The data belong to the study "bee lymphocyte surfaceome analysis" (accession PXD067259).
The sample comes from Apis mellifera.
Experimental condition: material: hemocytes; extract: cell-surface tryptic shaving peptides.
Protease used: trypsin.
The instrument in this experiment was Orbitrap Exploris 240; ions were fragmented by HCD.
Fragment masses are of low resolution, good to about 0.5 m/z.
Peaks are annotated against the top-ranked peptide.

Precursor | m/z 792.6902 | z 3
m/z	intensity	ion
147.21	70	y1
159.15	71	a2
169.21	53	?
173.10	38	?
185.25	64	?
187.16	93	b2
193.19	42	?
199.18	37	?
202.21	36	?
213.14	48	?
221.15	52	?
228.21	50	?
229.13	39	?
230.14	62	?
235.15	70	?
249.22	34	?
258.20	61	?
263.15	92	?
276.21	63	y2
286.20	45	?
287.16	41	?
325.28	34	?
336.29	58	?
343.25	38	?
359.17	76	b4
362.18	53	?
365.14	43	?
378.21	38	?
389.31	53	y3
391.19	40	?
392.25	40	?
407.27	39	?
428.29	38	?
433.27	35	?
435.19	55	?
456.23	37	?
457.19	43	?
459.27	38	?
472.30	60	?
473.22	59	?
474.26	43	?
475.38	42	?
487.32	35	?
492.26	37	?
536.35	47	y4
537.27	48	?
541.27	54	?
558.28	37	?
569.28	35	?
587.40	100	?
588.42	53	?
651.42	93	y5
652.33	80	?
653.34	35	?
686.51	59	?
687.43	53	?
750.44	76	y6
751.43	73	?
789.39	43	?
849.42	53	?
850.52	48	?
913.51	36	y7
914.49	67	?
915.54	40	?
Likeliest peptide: VSDGNLGYDALNDEYVDM(ox)IEK
P(correct): 99%
Theoretical neutral mass: 2375.0475 Da
Precursor error: +0.5 ppm
Intensity explained: 20%
Source protein: Heat shock protein 60A (409384, A0A7M7R753)
Protein positions: 489-509
Observed mass: 2375.049 Da
Order not shown by the fragments: V1-S2, D3-G4, N5-E14